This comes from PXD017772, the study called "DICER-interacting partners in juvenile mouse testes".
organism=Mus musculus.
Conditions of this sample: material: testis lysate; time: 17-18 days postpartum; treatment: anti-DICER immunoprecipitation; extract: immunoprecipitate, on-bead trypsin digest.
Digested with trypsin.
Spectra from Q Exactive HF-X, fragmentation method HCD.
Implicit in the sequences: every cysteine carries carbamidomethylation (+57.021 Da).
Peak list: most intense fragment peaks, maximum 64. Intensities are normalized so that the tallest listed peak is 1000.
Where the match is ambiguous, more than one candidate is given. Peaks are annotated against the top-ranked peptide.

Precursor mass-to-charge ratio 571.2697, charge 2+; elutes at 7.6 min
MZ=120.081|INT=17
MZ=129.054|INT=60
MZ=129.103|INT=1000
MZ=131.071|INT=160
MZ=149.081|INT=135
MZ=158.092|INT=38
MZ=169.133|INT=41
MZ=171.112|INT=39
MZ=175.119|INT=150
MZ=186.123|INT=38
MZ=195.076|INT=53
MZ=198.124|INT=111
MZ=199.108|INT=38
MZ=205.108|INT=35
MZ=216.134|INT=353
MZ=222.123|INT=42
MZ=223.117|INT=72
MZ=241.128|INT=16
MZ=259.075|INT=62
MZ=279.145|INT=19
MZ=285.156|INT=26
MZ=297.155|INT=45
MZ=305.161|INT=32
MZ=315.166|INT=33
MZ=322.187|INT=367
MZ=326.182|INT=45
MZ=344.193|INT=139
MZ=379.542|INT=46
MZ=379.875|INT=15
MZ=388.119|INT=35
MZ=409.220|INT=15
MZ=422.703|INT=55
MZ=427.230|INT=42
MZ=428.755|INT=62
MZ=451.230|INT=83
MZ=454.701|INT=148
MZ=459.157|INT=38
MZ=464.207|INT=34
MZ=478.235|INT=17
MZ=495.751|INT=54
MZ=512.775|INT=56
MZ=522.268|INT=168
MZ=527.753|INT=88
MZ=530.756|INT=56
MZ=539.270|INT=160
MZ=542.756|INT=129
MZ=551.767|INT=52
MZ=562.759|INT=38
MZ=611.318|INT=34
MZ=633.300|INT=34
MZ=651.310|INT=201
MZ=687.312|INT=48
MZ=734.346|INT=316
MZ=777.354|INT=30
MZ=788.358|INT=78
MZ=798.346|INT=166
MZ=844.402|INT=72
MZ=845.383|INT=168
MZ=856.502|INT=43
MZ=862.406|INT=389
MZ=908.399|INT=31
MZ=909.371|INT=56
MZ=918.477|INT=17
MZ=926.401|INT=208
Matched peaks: 120.081 -> Imm-F, 158.092 -> y1-NH3, 175.119 -> y1, 198.124 -> b2-H2O, 199.108 -> b2-NH3, 216.134 -> b2, 305.161 -> y2-NH3, 322.187 -> y2, 326.182 -> b3-H2O, 344.193 -> b3, 427.230 -> b4-CH4SO, 451.230 -> y3, 454.701 -> y7-H2O++, 495.751 -> y8-CH4SO++, 522.268 -> y4, 527.753 -> y8++, 539.270 -> prec-CH4SO++, 562.759 -> prec-NH3++, 633.300 -> y5-H2O, 651.310 -> y5, 734.346 -> y6-CH4SO, 798.346 -> y6, 862.406 -> y7-CH4SO, 908.399 -> y7-H2O, 909.371 -> y7-NH3, 926.401 -> y7
Peptide: SKQM[Oxidation]EAEFR
How sure: 0.99
Other contenders: -
Theoretical neutral mass: 1140.5234 Da | Mass error: +1.3 ppm | Backbone bonds with an ion: 8 of 8 | From protein: Endoribonuclease Dicer (Dicer1, Q8R418) | Residues: 491-499 | Species: Mus musculus | Neutral mass: 1140.525 Da